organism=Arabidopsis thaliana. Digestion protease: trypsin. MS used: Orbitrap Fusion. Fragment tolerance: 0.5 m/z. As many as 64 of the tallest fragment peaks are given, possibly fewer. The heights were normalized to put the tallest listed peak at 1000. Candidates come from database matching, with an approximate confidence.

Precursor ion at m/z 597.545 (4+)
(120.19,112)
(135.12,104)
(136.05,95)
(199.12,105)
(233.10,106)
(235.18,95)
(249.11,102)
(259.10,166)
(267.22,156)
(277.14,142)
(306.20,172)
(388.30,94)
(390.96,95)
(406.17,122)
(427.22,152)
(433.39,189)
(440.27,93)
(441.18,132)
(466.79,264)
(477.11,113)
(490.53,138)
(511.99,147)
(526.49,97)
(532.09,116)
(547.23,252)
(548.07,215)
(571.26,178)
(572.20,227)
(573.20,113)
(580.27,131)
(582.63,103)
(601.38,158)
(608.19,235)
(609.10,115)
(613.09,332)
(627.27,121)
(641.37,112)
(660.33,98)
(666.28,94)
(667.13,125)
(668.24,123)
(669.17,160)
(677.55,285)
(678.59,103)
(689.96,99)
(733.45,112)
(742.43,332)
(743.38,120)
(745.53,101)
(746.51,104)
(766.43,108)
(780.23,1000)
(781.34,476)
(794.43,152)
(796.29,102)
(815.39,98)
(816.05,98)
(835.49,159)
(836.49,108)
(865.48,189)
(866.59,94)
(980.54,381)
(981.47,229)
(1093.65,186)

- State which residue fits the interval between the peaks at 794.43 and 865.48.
  The gap is 71.05, which matches alanine (A), residue mass 71.04.

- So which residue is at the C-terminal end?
  Residue: lysine (K).

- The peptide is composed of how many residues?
  A total of 21 residues.

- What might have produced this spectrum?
  1) EEEALSVFEEMLDAGVRPTHK (99%)

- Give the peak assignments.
  794.43 = y7; 865.48 = y8 +A; 433.39 = y8^2; 980.54 = y9 +D; 1093.65 = y10 +L; 547.23 = y10^2; 613.09 = y11^2 +M; 677.55 = y12^2 +E; 815.39 = y14^2 +FE; 259.10 = b2 +EE; 572.20 = b5 +EAL; 441.18 = b4-18; 120.19 = imm(F); 573.20 = b5 M+1; 866.59 = y8 M+1; 981.47 = y9 M+1

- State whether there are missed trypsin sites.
  No, none.

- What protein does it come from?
  Pentatricopeptide repeat-containing protein At3g59040 (At3g59040, Q9LYT2), residues 330 to 350 (other genes whose proteins hold it: 5).

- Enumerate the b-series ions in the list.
  b2 and b5.